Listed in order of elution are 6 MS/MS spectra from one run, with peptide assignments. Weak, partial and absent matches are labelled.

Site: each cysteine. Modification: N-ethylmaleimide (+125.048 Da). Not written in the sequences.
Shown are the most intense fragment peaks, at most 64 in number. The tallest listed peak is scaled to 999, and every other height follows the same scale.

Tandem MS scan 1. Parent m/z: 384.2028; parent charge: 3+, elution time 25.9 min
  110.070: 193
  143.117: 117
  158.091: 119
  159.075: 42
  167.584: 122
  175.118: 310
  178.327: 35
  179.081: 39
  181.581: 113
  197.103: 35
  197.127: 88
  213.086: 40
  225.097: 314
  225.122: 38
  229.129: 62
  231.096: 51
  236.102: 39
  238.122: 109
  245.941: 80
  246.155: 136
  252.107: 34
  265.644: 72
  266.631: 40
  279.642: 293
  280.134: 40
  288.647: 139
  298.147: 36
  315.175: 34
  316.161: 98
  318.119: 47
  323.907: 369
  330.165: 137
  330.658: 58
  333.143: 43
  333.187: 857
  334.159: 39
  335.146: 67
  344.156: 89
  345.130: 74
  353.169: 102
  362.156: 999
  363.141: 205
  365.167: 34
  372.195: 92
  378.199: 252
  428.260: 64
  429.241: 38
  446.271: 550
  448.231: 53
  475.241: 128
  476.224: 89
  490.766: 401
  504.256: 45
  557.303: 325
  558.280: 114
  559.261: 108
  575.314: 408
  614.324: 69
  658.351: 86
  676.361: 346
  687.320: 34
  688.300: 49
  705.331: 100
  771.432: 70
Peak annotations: 110.070 imm. H | 158.091 y(1)-NH3 | 159.075 SA internal | 175.118 y(1) | 181.581 b(3)-H2O^2+ | 197.127 LT[-18.0106] internal | 213.086 T[-18.0106]E internal | 225.097 b(2)-H2O | 229.129 y(2)-NH3 | 238.122 b(4)-H2O^2+ | 246.155 y(2) | 252.107 NH internal | 279.642 b(5)-H2O^2+ | 280.134 b(5)-NH3^2+ | 288.647 b(5)^2+ | 315.175 y(3)-H2O | 316.161 y(3)-NH3 | 330.165 ELS internal | 333.187 y(3) | 353.169 b(6)^2+ | 362.156 b(3)-H2O | 363.141 b(3)-NH3 | 378.199 prec-H2O^3+ | 428.260 y(4)-H2O | 429.241 y(4)-NH3 | 446.271 y(4) | 448.231 NHLT[-18.0106] internal | 475.241 b(4)-H2O | 476.224 b(4)-NH3 | 557.303 y(5)-H2O | 558.280 b(5)-H2O | 559.261 b(5)-NH3 | 575.314 y(5) | 658.351 y(6) | 687.320 b(6)-H2O | 688.300 b(6)-NH3 | 705.331 b(6) | 771.432 y(7)
Rank 1: QNHLT[-18.0106]ELSAR
Est. probability: 65%
Other contenders: other (35%)

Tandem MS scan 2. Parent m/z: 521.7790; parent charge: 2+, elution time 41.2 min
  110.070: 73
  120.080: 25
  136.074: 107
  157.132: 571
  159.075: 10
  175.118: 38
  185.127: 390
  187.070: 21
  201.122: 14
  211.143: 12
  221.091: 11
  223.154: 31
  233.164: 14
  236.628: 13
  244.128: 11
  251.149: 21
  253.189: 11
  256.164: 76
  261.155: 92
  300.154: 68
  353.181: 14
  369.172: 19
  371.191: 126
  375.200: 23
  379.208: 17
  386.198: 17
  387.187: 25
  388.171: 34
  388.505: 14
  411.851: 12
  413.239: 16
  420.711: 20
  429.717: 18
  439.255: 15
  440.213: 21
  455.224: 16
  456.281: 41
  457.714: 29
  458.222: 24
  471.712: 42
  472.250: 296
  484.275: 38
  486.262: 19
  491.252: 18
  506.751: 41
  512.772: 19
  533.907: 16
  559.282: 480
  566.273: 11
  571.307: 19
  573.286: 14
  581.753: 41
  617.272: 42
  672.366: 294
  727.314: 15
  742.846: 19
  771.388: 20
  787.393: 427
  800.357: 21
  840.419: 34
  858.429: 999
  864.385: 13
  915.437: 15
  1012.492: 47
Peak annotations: 157.132 a(2) | 159.075 AD-CO internal | 175.118 y(1) | 185.127 b(2) | 187.070 AD internal | 201.122 LS internal | 256.164 b(3) | 300.154 LAD internal | 353.181 b(4)-H2O | 371.191 b(4) | 375.200 y(3) | 387.187 ADLS internal | 413.239 LADL internal | 420.711 y(8)-H2O^2+ | 429.717 y(8)^2+ | 455.224 y(4)-NH3 | 456.281 a(5) | 472.250 y(4) | 484.275 b(5) | 486.262 y(9)^2+ | 512.772 prec-H2O^2+ | 559.282 y(5) | 571.307 b(6) | 672.366 y(6) | 787.393 y(7) | 840.419 y(8)-H2O | 858.429 y(8)
Rank 1: ALADLSPAER
Est. probability: 99%
Other contenders: none
PTMs: none
Precursor mass error: -1.9 ppm

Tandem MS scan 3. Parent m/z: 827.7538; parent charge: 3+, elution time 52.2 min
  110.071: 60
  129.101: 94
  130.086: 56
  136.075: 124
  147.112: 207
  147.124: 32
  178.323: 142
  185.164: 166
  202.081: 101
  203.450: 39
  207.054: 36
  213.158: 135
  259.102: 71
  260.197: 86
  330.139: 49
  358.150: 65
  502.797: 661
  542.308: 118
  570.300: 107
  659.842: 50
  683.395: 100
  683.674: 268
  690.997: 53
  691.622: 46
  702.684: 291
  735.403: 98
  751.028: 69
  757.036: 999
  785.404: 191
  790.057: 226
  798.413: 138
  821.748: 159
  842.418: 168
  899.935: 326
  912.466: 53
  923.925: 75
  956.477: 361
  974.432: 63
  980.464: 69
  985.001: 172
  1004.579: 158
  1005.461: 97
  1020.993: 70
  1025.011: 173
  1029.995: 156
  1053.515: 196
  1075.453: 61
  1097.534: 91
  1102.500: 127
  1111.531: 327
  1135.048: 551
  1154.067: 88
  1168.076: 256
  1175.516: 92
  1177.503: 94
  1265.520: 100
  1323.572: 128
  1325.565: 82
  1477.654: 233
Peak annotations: 110.071 imm. H | 129.101 y(1)-H2O | 130.086 y(1)-NH3 | 136.075 imm. Y | 147.112 y(1) | 185.164 a(2) | 213.158 b(2) | 260.197 y(2) | 358.150 YGH internal | 502.797 y(9)^2+ | 542.308 a(5) | 570.300 b(5) | 683.395 b(6) | 702.684 y(19)^3+ | 735.403 y(7) | 757.036 y(20)^3+ | 785.404 y(14)^2+ | 790.057 y(21)^3+ | 798.413 b(7) | 821.748 prec-H2O^3+ | 842.418 y(15)^2+ | 899.935 y(16)^2+ | 912.466 b(8) | 956.477 y(17)^2+ | 1004.579 y(9) | 1020.993 b(19)-H2O^2+ | 1025.011 y(18)^2+ | 1029.995 b(19)^2+ | 1053.515 y(19)^2+ | 1111.531 b(20)^2+ | 1135.048 y(20)^2+ | 1168.076 b(21)^2+ | 1477.654 b(13)
Rank 1: IVYGHLDNPH[+15.9949]EADIRPGASYLK
Est. probability: 65%
Other contenders: IVYGHLDNP[+15.9949]HEADIRPGASYLK (10%); other (25%)
The peaks do not settle the modification site.

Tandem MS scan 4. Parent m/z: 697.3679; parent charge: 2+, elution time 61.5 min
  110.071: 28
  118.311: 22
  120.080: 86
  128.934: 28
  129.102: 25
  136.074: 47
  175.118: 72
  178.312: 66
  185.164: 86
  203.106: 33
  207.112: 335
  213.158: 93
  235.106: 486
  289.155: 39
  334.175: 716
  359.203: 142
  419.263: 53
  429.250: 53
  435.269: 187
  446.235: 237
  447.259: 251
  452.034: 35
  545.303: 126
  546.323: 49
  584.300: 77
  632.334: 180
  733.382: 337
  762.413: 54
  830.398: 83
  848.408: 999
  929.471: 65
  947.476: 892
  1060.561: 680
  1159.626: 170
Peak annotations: 120.080 imm. F | 175.118 y(1) | 185.164 VL-CO internal | 207.112 a(2) | 213.158 VL internal | 235.106 b(2) | 334.175 b(3) | 359.203 y(3) | 419.263 a(4) | 429.250 b(4)-H2O | 446.235 y(4) | 447.259 b(4) | 545.303 y(5) | 546.323 b(5) | 632.334 y(6) | 733.382 y(7) | 830.398 y(8)-H2O | 848.408 y(8) | 929.471 y(9)-H2O | 947.476 y(9) | 1060.561 y(10) | 1159.626 y(11)
Rank 1: SFVLVDTSVSPSR
Est. probability: 99%
Other contenders: none
PTMs: none
Precursor mass error: -2.6 ppm

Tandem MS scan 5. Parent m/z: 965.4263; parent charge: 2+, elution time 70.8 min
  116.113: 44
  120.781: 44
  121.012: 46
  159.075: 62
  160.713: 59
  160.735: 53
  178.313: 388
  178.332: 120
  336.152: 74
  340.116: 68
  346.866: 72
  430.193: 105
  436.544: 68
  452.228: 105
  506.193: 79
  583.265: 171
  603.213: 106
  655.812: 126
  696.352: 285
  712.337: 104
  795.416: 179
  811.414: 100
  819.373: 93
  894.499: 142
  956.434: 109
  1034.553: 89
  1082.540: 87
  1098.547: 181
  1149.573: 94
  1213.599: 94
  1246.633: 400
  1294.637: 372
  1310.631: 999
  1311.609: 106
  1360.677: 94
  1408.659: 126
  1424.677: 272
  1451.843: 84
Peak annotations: 159.075 b(2) | 452.228 y(3) | 506.193 b(5) | 583.265 y(4) | 603.213 b(6)-NH3 | 655.812 y(11)^2+ | 696.352 y(5) | 795.416 y(6) | 894.499 y(7) | 956.434 prec-H2O^2+ | 1034.553 y(9)-CH4SO | 1098.547 y(9) | 1149.573 y(10)-CH4SO | 1246.633 y(11)-CH4SO | 1310.631 y(11) | 1360.677 y(12)-CH4SO | 1424.677 y(12)
Rank 1: TGESMNPDGM[+15.9949]VVLMNYR
Est. probability: 99%
Other contenders: none
PTMs: oxidation on M10
Precursor mass error: -2.6 ppm

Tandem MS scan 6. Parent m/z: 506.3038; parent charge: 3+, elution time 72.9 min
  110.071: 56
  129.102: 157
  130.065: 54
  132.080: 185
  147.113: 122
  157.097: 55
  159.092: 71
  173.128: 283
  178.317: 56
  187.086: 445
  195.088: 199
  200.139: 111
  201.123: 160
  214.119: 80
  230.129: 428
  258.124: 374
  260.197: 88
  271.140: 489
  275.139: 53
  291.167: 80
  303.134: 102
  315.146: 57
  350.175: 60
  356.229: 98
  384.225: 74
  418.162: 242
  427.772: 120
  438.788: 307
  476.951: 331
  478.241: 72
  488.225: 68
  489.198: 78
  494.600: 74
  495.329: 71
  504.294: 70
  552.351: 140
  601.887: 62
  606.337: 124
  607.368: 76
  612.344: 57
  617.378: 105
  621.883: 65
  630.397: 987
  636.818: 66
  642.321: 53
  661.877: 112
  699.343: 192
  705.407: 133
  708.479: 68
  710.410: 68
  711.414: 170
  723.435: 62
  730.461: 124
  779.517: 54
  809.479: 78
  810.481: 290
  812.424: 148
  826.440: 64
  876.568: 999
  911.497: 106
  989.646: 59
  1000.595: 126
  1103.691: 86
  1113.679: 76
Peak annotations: 110.071 imm. H | 129.102 y(1)-H2O | 147.113 y(1) | 157.097 GV internal | 159.092 imm. W | 214.119 VN internal | 230.129 a(2) | 258.124 b(2) | 260.197 y(2) | 271.140 GVN internal | 315.146 b(3) | 384.225 GVNL internal | 438.788 y(8)^2+ | 495.329 y(9)^2+ | 504.294 PAHVV internal | 552.351 y(10)^2+ | 601.887 y(11)^2+ | 617.378 PAHVVI internal | 621.883 y(12)-NH3^2+ | 630.397 y(12)^2+ | 708.479 y(6) | 723.435 y(13)^2+ | 779.517 y(7) | 876.568 y(8) | 989.646 y(9) | 1103.691 y(10)
Rank 1: AWGVNLPAHVVIIK
Est. probability: 99%
Other contenders: none
PTMs: none
Precursor mass error: -2.0 ppm

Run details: The study covers Yarrowia lipolytica and Rhodotorula toruloides. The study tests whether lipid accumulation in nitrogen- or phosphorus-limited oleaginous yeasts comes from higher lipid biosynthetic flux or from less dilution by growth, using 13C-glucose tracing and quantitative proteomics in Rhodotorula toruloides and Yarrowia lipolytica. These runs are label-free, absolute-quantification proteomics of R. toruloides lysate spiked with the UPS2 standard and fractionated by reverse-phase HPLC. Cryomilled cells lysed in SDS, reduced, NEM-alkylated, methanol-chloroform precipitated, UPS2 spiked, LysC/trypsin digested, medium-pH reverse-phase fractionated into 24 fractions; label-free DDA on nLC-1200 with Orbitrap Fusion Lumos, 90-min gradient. Sample details: strain: IFO0880; material: cells; method: label-free data-dependent acquisition, Orbitrap Fusion Lumos. Peptides were generated by digestion with trypsin. Dissociation method: HCD.